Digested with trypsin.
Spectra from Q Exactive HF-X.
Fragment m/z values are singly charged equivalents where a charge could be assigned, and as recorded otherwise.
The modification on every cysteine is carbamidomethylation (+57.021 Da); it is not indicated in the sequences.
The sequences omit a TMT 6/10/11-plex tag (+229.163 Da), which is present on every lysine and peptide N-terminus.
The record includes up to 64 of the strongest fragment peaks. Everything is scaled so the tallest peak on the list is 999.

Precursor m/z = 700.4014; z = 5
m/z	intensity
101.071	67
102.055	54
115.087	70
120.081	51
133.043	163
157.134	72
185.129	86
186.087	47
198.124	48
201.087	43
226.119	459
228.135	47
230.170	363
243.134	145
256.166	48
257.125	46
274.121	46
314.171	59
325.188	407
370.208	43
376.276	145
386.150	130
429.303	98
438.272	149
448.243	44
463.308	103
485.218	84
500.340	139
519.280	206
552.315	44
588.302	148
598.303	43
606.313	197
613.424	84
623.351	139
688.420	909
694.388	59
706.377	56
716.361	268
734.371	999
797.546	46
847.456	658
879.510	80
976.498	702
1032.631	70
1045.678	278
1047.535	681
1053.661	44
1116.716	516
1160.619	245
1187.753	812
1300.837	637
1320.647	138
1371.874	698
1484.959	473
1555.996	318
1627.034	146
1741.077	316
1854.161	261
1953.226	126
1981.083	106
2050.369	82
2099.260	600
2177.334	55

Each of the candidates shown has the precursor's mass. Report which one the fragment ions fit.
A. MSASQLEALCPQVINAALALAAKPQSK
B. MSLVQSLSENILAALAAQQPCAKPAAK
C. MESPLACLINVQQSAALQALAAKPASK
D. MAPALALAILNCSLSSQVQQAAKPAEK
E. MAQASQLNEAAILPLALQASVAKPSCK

A, which is MSASQLEALCPQVINAALALAAKPQSK. A count of matched b and y ions gives 23 for A, 2 for B, 4 for C, 1 for D and 1 for E.

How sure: 0.99
Annotated peaks: 734.37 = b5, 688.42 = y4, 1187.75 = y7, 976.50 = b7, 1371.87 = y9, 1047.54 = b8, 847.46 = b6, 1300.84 = y8, 1116.72 = y6, 1484.96 = y10, 226.12 = internal PQ, 325.19 = internal PQV, 230.17 = cleaved tag, 1556.00 = y11, 1741.08 = y13, 1045.68 = y5, 716.36 = b5-H2O, 1854.16 = y14, 1160.62 = b9, 519.28 = b3, 606.31 = b4, 133.04 = imm(C(cam)), 438.27 = internal PQVI, 588.30 = b4-H2O, 1627.03 = y12, 376.28 = y1, 243.13 = internal LE, 500.34 = internal AAK, 623.35 = internal PQVINA, 1320.65 = b10, 386.15 = internal CPQ, 1953.23 = y15, 463.31 = y2, 429.30 = internal AK, 185.13 = internal AL, 613.42 = internal LAAK, 485.22 = internal CPQV, 157.13 = internal AL-CO, 1032.63 = y16-NH3++, 101.07 = imm(Q), 314.17 = internal LEA, 706.38 = a5, 102.06 = imm(E), 256.17 = internal AAL, 198.12 = internal PQ-CO, 228.14 = internal QV, 186.09 = internal NA, 274.12 = internal LC, 257.13 = internal NAA, 448.24 = b2, 552.32 = internal PQVIN, 201.09 = internal EA, 370.21 = internal INAA